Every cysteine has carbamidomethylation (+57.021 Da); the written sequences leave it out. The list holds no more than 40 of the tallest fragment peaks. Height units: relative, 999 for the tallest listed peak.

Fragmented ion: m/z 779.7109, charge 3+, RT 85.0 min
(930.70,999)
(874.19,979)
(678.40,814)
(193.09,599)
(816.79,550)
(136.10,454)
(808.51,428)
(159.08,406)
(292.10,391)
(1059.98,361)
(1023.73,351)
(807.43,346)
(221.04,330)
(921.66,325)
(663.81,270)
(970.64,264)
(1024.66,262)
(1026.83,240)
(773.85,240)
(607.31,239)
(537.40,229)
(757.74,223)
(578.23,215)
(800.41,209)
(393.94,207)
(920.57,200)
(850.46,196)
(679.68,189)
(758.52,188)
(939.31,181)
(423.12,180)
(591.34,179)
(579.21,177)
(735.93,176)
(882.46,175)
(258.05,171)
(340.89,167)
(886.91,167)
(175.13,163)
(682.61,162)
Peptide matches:
1) GYAWLDTGTHDSLLEAGEFVR | firm, 99%
Modified residues: none | Monoisotopic mass: 2336.1073 Da | Mass error: +1.5 ppm | Intensity explained: 57% | Bond coverage: 10 of 20 | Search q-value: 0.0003 | Neutral mass: 2336.111 Da | Order not shown by the fragments: G1-Y2, T7-L13, G17-V20
Explained peaks: 175.13: y1 | 607.31: y5 | 678.40: y6 | 807.43: y7 | 920.57: y8 | 816.79: y15^2+ | 874.19: y16^2+ | 930.70: y17^2+ | 1023.73: y18^2+ | 221.04: b2 | 292.10: b3 | 591.34: b5 | 193.09: a2 | 773.85: precursor-H2O^3+ | 136.10: immonium Y | 159.08: immonium W

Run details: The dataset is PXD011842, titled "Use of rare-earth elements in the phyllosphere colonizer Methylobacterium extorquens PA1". The sample material stems from Methylorubrum extorquens PA1. Sample conditions: strain: PA1; material: bacterial cells. Digestion of the proteins employed trypsin. Instrument: Orbitrap Fusion (fragmentation by HCD). Expect fragment mass errors of up to 0.5 m/z.